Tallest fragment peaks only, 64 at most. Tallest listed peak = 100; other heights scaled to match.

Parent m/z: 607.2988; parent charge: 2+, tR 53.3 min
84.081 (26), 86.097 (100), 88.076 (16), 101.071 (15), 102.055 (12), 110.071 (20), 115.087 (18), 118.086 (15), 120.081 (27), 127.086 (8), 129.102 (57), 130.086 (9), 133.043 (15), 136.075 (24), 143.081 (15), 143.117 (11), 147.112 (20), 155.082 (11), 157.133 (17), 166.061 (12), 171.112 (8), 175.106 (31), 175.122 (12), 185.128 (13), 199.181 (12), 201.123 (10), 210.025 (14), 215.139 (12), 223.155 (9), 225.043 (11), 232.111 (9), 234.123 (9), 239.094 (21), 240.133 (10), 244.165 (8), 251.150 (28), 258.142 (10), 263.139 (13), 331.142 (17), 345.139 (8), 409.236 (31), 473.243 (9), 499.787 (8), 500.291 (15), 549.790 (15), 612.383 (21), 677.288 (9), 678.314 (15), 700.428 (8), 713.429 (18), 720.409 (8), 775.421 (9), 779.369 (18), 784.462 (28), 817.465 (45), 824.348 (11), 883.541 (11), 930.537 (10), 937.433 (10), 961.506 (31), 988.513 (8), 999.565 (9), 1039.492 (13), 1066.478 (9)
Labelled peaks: 118.086 -> y1, 175.106 -> y2, 779.369 -> b7, 1039.492 -> b9, 84.081 -> immonium K-NH3, 102.055 -> immonium E, 120.081 -> immonium F, 136.075 -> immonium Y
Peptide matches:
1) KFYGPEGPYGV, 60%

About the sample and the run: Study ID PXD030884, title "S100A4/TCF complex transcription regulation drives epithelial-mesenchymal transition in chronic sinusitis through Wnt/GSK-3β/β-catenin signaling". The sample material stems from Homo sapiens. Conditions of this sample: material: nasal mucosa tissue; clinical group: chronic rhinosinusitis. Proteins were digested with trypsin. For these measurements the instrument was Q Exactive HF and fragmentation was done by HCD.